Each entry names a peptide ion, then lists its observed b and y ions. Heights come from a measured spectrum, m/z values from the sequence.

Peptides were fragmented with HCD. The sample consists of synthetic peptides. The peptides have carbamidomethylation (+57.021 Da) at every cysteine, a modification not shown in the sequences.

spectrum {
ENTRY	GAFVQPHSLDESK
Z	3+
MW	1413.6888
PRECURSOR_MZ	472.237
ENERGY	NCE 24
m/z|相対強度|帰属
129.0659|0.24|b_2
147.1128|0.05|y_1
234.1448|0.14|y_2
276.1343|0.14|b_3
363.1874|0.06|y_3
375.2027|0.17|b_4
408.1983|0.14|y_7(2+)
456.7247|0.39|y_8(2+)
478.2144|0.03|y_4
520.7540|0.23|y_9(2+)
570.2882|0.55|y_10(2+)
591.2985|0.02|y_5
643.8224|1.00|y_11(2+)
678.3304|0.09|y_6
815.3893|0.04|y_7
912.4421|0.56|y_8
1040.5007|0.03|y_9
}

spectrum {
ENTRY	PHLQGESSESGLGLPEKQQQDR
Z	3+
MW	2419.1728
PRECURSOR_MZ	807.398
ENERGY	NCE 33
m/z|相対強度|帰属
175.1190|0.12|y_1
235.1190|0.60|b_2
290.1459|0.02|y_2
348.2030|0.09|b_3
401.7119|0.04|y_6(2+)
418.2045|0.02|y_3
476.2616|0.06|b_4
514.7596|0.36|y_8(2+)
546.2631|0.10|y_4
555.2465|0.05|b_11(2+)
571.3016|0.02|y_9(2+)
599.8124|0.03|y_10(2+)
611.7886|0.01|b_12(2+)
640.2993|0.02|b_13(2+)
662.3256|0.03|b_6
674.3217|0.14|y_5
684.8651|0.02|y_12(2+)
728.3812|0.02|y_13(2+)
749.3577|0.03|b_7
802.4166|0.14|y_6
836.3897|0.02|b_8
879.9345|0.03|y_16(2+)
931.4592|0.10|y_7
944.4557|0.02|y_17(2+)
965.4323|0.04|b_9
972.9665|0.09|y_18(2+)
1028.5120|1.00|y_8
1036.9958|0.07|y_19(2+)
1052.4644|0.02|b_10
1093.5378|0.15|y_20(2+)
1109.4858|0.15|b_11
1141.5961|0.05|y_9
1198.6174|0.18|y_10
1222.5698|0.02|b_12
1279.5913|0.17|b_13
1311.7015|0.03|y_11
1368.7230|0.04|y_12
1392.6754|0.06|b_14
1455.7550|0.04|y_13
}

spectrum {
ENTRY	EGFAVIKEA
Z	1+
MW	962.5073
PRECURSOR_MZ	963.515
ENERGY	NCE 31
m/z|相対強度|帰属
187.0713|0.11|b_2
334.1397|0.34|b_3
347.1925|0.60|y_3
405.1768|1.00|b_4
460.2766|0.43|y_4
504.2453|0.86|b_5
617.3293|0.26|b_6
874.4669|0.35|b_8
}

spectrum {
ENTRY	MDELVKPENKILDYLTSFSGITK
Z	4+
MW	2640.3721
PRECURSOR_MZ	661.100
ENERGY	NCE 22
m/z|相対強度|帰属
147.1128|0.03|y_1
247.0747|0.18|b_2
248.1605|0.05|y_2
326.6869|0.05|y_6(2+)
370.2029|0.13|y_7(2+)
376.1173|0.10|b_3
418.2660|0.10|y_4
420.7267|0.36|y_8(2+)
477.2687|0.05|y_9(2+)
489.2014|0.10|b_4
505.2980|0.28|y_5
563.6237|0.10|b_14(3+)
588.2698|0.13|b_5
601.3184|0.33|b_15(3+)
635.0009|0.33|b_16(3+)
642.6788|0.05|y_17(3+)
649.3447|0.10|b_11(2+)
652.3665|1.00|y_6
685.3771|0.03|y_18(3+)
705.8867|0.03|b_12(2+)
716.3647|0.03|b_6
718.4000|0.05|y_19(3+)
739.3985|0.69|y_7
742.0450|0.03|b_19(3+)
756.0946|0.08|y_20(3+)
763.4001|0.08|b_13(2+)
793.4454|0.05|y_14(2+)
799.1088|0.23|y_21(3+)
832.4294|0.05|b_22(3+)
837.4511|0.33|y_22(3+)
840.4462|0.82|y_8
844.9318|0.49|b_14(2+)
901.4739|0.33|b_15(2+)
951.9977|0.08|b_16(2+)
953.5302|0.05|y_9
963.5146|0.05|y_17(2+)
995.5137|0.05|b_17(2+)
}

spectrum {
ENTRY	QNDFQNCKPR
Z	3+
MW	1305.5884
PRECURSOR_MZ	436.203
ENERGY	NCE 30
m/z|相対強度|帰属
175.1190|0.14|y_1
200.6370|0.02|y_3(2+)
243.1088|0.06|b_2
272.1717|1.00|y_2
280.6523|0.31|y_4(2+)
337.6738|0.23|y_5(2+)
358.1357|0.01|b_3
400.2667|0.27|y_3
401.7031|0.24|y_6(2+)
475.2373|0.39|y_7(2+)
505.2041|0.06|b_4
532.7507|0.39|y_8(2+)
560.2973|0.40|y_4
589.7722|0.10|y_9(2+)
674.3403|0.44|y_5
802.3988|0.14|y_6
949.4672|0.02|y_7
}

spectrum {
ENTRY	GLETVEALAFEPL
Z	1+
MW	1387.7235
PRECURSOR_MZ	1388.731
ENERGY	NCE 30
m/z|相対強度|帰属
132.1019|0.13|y_1
171.1128|0.29|b_2
229.1547|0.77|y_2
300.1554|0.87|b_3
401.2031|0.78|b_4
500.2715|0.30|b_5
629.3141|0.37|b_6
700.3512|1.00|b_7
813.4352|0.51|b_8
884.4724|0.30|b_9
}